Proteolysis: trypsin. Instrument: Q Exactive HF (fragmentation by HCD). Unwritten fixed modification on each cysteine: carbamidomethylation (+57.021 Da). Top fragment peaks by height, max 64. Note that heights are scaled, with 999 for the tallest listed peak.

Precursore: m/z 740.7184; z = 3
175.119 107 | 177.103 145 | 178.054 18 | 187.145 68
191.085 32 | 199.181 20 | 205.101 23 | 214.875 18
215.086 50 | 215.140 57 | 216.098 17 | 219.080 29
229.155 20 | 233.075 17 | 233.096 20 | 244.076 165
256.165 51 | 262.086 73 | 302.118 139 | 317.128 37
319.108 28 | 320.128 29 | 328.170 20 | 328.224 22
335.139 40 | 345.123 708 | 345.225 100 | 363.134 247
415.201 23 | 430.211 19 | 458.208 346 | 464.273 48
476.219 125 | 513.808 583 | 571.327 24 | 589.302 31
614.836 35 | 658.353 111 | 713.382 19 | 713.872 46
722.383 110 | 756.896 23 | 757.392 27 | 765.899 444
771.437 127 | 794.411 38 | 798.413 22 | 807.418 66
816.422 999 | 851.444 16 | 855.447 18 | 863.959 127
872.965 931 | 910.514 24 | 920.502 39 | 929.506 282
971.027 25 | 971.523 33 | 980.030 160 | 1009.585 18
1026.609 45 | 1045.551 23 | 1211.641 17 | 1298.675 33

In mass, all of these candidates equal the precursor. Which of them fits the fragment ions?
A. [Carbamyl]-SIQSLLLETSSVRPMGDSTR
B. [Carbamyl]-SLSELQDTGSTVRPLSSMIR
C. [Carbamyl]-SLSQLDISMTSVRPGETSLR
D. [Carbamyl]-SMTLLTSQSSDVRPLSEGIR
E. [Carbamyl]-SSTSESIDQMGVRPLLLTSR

Pick D, [Carbamyl]-SMTLLTSQSSDVRPLSEGIR.

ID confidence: good
Annotated peaks:
y1: 175.12
internal TL-28: 187.15
internal MT-28: 205.10
internal MT-18: 215.09
internal TL: 215.14
internal SQ: 216.10
internal MT: 233.10
b2-18: 244.08
b2: 262.09
internal TLL: 328.22
a3: 335.14
b3-18: 345.12
y3: 345.23
b3: 363.13
b4-18: 458.21
y8^2+: 464.27
b4: 476.22
y9^2+: 513.81
b5: 589.30
y11^2+: 614.84
y12^2+: 658.35
y13-18^2+: 713.38
y13-17^2+: 713.87
y13^2+: 722.38
y14-18^2+: 756.90
y14-17^2+: 757.39
y14^2+: 765.90
y7: 771.44
y15-18^2+: 807.42
y15^2+: 816.42
y16-18^2+: 863.96
y16^2+: 872.97
y8-17: 910.51
y17-18^2+: 920.50
y17^2+: 929.51
y18-18^2+: 971.03
y18-17^2+: 971.52
y18^2+: 980.03
y9-17: 1009.59
y9: 1026.61
y19^2+: 1045.55
y11-17: 1211.64
y12-17: 1298.68